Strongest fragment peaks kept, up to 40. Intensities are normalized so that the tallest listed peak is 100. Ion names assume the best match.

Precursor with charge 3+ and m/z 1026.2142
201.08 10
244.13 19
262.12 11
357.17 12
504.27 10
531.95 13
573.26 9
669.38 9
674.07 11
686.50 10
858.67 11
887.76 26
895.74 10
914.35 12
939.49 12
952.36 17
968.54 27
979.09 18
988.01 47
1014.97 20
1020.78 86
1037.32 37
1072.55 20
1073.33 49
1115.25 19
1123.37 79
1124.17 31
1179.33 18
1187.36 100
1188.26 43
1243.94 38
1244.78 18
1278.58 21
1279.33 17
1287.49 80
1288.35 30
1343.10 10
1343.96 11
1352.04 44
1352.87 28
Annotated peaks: y8²⁺ at 531.95, y11²⁺ +GNI at 674.07, y15²⁺ at 887.76, y16²⁺ +E at 952.36, y17²⁺ +A at 988.01, y18²⁺ +V at 1037.32, y19²⁺ +A at 1072.55, y20²⁺ +T at 1123.37, y21²⁺ +Q at 1187.36, y22²⁺ +L at 1243.94, y23²⁺ +S at 1287.49, y23³⁺ at 858.67, y24²⁺ +E at 1352.04, y25³⁺ +L at 939.49, b3 +SSS at 262.12, b5 +LE at 504.27, b3-H2O at 244.13, b4-H2O at 357.17, b6-H2O at 573.26, y26³⁺ or b27³⁺ at 968.54
Proposed sequence: SSSLESLQTAVAEVTLNGNIPFHRPRPR, probability 90%
Matched intensity: 57%; Backbone bonds with an ion: 13 of 27; Protein's organism: Mus musculus; Precursor neutral mass: 3075.621 Da; Order taken from the database: V14-N17, G18-I20, P21-R28

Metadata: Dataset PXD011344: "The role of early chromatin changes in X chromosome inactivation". The biological material was derived from Mus musculus. Conditions of this sample: strain: TX1072 female embryonic stem cell line or derived clone; material: embryonic stem cell nuclear extract; extract: anti-FLAG immunoprecipitation, on-bead digest. The peptides result from digestion with trypsin. Instrument = Orbitrap Fusion; fragmentation = HCD. Fragment masses are of low resolution, good to about 0.5 m/z.